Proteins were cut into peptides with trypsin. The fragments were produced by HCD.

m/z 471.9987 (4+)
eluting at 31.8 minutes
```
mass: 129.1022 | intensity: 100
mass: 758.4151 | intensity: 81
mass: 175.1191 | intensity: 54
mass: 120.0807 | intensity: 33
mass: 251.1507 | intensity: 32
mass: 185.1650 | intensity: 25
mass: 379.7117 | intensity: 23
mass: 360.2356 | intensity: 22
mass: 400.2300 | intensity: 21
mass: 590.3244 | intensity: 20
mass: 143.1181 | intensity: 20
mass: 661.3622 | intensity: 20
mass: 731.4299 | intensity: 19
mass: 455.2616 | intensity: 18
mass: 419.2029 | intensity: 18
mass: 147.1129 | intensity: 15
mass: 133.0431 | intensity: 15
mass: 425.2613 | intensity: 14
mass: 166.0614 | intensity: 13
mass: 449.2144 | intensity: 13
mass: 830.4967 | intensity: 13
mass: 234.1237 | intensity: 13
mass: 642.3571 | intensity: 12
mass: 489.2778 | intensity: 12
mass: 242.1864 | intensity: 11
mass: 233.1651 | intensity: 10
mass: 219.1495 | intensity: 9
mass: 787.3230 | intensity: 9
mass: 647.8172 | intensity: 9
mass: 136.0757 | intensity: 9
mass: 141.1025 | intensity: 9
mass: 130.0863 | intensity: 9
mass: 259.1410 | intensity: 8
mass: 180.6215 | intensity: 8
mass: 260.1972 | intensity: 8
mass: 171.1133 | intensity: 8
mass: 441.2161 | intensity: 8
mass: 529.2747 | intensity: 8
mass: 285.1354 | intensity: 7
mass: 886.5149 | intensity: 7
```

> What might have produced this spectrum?
LHFDNC(cam)VLKPATEGKR
Conf.: 99%

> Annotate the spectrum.
120.0807 -> Imm-F, 133.0431 -> Imm-C(cam), 175.1191 -> y1, 180.6215 -> y3^2, 242.1864 -> internal-LK, 251.1507 -> b2, 285.1354 -> internal-HF, 360.2356 -> y3, 379.7117 -> y7^2, 489.2778 -> y4, 590.3244 -> y5, 661.3622 -> y6, 758.4151 -> y7, 787.3230 -> b6, 886.5149 -> y8

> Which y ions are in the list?
y1, y3, y4, y5, y6, y7 and y8.

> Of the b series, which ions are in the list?
b2 and b6.

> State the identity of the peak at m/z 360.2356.
The peak at m/z 360.2356 is the ion y3, which here means the last 3 residues (GKR), charge 1+.